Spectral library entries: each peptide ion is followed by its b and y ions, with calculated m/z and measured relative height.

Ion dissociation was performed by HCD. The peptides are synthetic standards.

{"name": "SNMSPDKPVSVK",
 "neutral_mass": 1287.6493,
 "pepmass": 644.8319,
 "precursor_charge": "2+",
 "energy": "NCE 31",
 "MZ": [147.11, 202.08, 246.18, 333.12, 333.21, 420.15, 432.28, 435.26, 478.77, 529.33, 544.29, 601.32, 632.23, 657.43, 760.33, 772.46, 869.51, 956.54, 1043.48, 1087.58, 1142.55],
 "rel_int": [19, 62, 6, 31, 12, 16, 1, 19, 11, 30, 15, 5, 2, 20, 2, 5, 100, 20, 5, 8, 5],
 "label": ["y1", "b2", "y2", "b3", "y3", "b4", "y4", "y8++", "y9++", "y5", "y10++", "y11++", "b6", "y6", "b7", "y7", "y8", "y9", "b10", "y10", "b11"]}

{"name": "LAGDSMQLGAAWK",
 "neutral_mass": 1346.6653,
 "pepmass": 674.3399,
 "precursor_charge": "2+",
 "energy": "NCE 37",
 "MZ": [147.11, 185.13, 242.15, 333.19, 357.18, 404.23, 475.27, 532.29, 645.37, 773.43, 904.47, 991.50, 1106.53, 1163.55, 1234.59],
 "rel_int": [77, 100, 43, 90, 6, 50, 35, 97, 71, 18, 19, 33, 8, 37, 25],
 "label": ["y1", "b2", "b3", "y2", "b4", "y3", "y4", "y5", "y6", "y7", "y8", "y9", "y10", "y11", "y12"]}

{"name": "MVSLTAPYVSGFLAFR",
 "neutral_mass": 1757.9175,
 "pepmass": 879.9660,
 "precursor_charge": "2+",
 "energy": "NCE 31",
 "MZ": [175.12, 231.12, 318.15, 322.19, 393.22, 431.23, 506.31, 532.28, 578.81, 603.32, 614.33, 653.38, 710.40, 797.43, 863.43, 896.50, 1059.56, 1156.61, 1227.65, 1328.70, 1441.78, 1528.82],
 "rel_int": [3, 10, 10, 1, 2, 1, 1, 2, 5, 2, 1, 1, 4, 12, 1, 6, 4, 100, 23, 18, 2, 5],
 "label": ["y1", "b2", "b3", "y2", "y3", "b4", "y4", "b5", "y10++", "b6", "y11++", "y5", "y6", "y7", "b8", "y8", "y9", "y10", "y11", "y12", "y13", "y14"]}

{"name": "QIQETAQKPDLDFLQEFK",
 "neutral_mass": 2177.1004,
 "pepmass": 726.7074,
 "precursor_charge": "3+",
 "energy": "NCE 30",
 "MZ": [147.11, 242.15, 294.18, 370.21, 423.22, 551.28, 626.32, 664.37, 671.34, 690.36, 789.91, 811.43, 840.44, 904.96, 926.46, 968.99, 1039.55, 1154.57, 1251.63, 1252.65],
 "rel_int": [46, 42, 43, 11, 21, 16, 37, 21, 10, 27, 19, 24, 48, 39, 22, 31, 14, 13, 100, 60],
 "label": ["y1", "b2", "y2", "b3", "y3", "y4", "y10++", "y5", "b6", "y11++", "y13++", "y6", "y14++", "y15++", "y7", "y16++", "y8", "y9", "y10", "b11"]}

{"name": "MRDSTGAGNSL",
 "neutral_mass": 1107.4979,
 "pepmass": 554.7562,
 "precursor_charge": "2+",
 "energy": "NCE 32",
 "MZ": [132.10, 219.13, 489.21, 591.26, 648.28, 719.31, 776.34, 890.38, 977.41],
 "rel_int": [61, 54, 43, 18, 36, 91, 84, 100, 22],
 "label": ["y1", "y2", "b10++", "b5", "b6", "b7", "b8", "b9", "b10"]}

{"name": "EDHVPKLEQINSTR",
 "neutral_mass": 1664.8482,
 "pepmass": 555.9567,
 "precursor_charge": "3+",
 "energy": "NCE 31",
 "MZ": [175.12, 276.17, 363.20, 382.14, 410.22, 474.74, 477.24, 481.20, 538.77, 544.81, 590.33, 593.33, 642.87, 711.40, 718.38, 847.43, 948.48, 960.51, 1088.61, 1185.66],
 "rel_int": [8, 2, 8, 31, 2, 1, 46, 18, 1, 12, 32, 100, 24, 1, 28, 19, 1, 17, 1, 4],
 "label": ["y1", "y2", "y3", "b3", "b7++", "b8++", "y4", "b4", "b9++", "y9++", "y5", "y10++", "y11++", "y12++", "y6", "y7", "b8", "y8", "y9", "y10"]}

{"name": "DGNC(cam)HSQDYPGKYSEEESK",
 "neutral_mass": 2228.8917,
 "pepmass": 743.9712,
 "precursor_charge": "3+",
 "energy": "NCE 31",
 "MZ": [147.11, 173.06, 234.14, 287.10, 363.19, 400.14, 447.13, 457.66, 492.23, 500.24, 528.75, 539.19, 577.27, 584.19, 587.71, 621.27, 658.80, 671.22, 680.27, 708.30, 716.32, 761.80, 780.35, 799.28, 805.32, 823.86, 869.84, 871.37, 892.39, 914.31, 934.36, 972.41, 998.88, 1056.48, 1077.37, 1153.54, 1231.44],
 "rel_int": [18, 4, 57, 10, 8, 1, 5, 15, 10, 8, 5, 5, 100, 12, 1, 7, 73, 8, 3, 34, 5, 6, 4, 14, 4, 19, 3, 58, 21, 80, 6, 6, 7, 25, 54, 34, 6],
 "label": ["y1", "b2", "y2", "b3", "y3", "b7++", "b4", "b8++", "y4", "y8++", "y9++", "b9++", "y10++", "b5", "b10++", "y5", "y11++", "b6", "b12++", "y6", "y12++", "b13++", "y13++", "b7", "b14++", "y14++", "b15++", "y7", "y15++", "b8", "b16++", "y16++", "b17++", "y9", "b9", "y10", "b11"]}

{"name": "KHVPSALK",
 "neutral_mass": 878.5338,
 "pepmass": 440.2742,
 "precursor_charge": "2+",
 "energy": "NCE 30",
 "MZ": [147.11, 260.20, 266.16, 331.23, 365.23, 376.23, 418.27, 515.32, 614.39, 620.35, 733.44, 751.45],
 "rel_int": [29, 9, 13, 6, 21, 73, 2, 100, 55, 9, 13, 25],
 "label": ["y1", "y2", "b2", "y3", "b3", "y7++", "y4", "y5", "y6", "b6", "b7", "y7"]}

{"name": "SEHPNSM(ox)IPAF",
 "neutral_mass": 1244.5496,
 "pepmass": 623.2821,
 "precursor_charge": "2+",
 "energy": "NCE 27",
 "MZ": [166.09, 217.08, 237.12, 334.18, 354.14, 400.16, 447.26, 456.70, 505.22, 540.74, 565.24, 652.27, 799.30, 892.42, 912.39, 1080.48],
 "rel_int": [14, 1, 7, 80, 4, 7, 2, 6, 9, 3, 2, 3, 33, 1, 100, 10],
 "label": ["y1", "b2", "y2", "y3", "b3", "b7++", "y4", "b8++", "b9++", "b10++", "b5", "b6", "b7", "y8", "b8", "b10"]}